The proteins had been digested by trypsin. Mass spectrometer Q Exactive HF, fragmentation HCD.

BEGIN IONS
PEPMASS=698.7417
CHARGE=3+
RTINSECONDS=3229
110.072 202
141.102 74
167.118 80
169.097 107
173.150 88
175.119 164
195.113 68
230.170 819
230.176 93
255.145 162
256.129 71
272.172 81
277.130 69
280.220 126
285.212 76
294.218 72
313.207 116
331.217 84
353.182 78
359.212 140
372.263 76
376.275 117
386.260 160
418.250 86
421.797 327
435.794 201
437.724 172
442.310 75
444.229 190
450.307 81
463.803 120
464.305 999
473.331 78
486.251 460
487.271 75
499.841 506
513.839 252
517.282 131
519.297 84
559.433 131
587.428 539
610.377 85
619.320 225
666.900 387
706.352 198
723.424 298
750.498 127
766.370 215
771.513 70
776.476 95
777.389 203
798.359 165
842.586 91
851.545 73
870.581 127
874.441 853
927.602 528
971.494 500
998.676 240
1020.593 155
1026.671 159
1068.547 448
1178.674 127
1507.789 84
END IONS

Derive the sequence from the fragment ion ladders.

Charge 3+ and m/z 698.7417 put the neutral mass of the precursor at 2093.203 Da.

The y-ion series, read from the C-terminus, with a start of 19.018 (water plus a proton):
y1 175.119: +156.101 = R
y2 272.172: +97.053 = P
y? 619.320: +347.148 = residues not identified by this step
y? 706.352: +87.032 = S
y? 777.389: +71.037 = A
y? 874.441: +97.052 = P
y? 971.494: +97.053 = P
y? 1068.547: +97.053 = P
y? 1507.789: +439.242 = residues not identified by this step
Step from the last y ion to MH+: 586.42 = K(+229.16) with the terminal +229.16

In the b series, reading runs from the N-terminus and begins at a proton (1.007):
b1 587.428: +586.421 = K(+229.16) with the terminal +229.16
b3 771.513: +184.085 = a gap (could be P + S, in either order)
b4 870.581: +99.068 = V
b5 927.602: +57.021 = G
b6 1026.671: +99.069 = V

Result: (+229.16)-K(+229.16)(184.085 Da)VGVPPPAS(347.148 Da)PR, incomplete where a mass is shown.

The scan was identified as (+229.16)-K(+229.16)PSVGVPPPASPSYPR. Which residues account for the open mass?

The gap of 184.085 is PS, calculated 184.085.
The gap of 347.148 is PSY, calculated 347.148.
Its calculated mass is 2093.204 Da, and the precursor gives 2093.203.

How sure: high, 99%
Interpreted peaks:
464.305 b5^2+
874.441 y8
230.170 tag ion
587.428 b1
927.602 b5
971.494 y9
486.251 y9^2+
1068.547 y10
513.839 b6^2+
998.676 a6
619.320 y5
777.389 y7
435.794 b4^2+
706.352 y6
437.724 y8^2+
175.119 y1
255.145 y2-NH3
386.260 b3^2+
1026.671 b6
559.433 a1
870.581 b4
169.097 int PA
842.586 a4
1507.789 y15
272.172 y2
167.118 int PP-CO
353.182 int PPAS
141.102 int PA-CO
294.218 b1^2+
256.129 int PAS
771.513 b3
195.113 int PP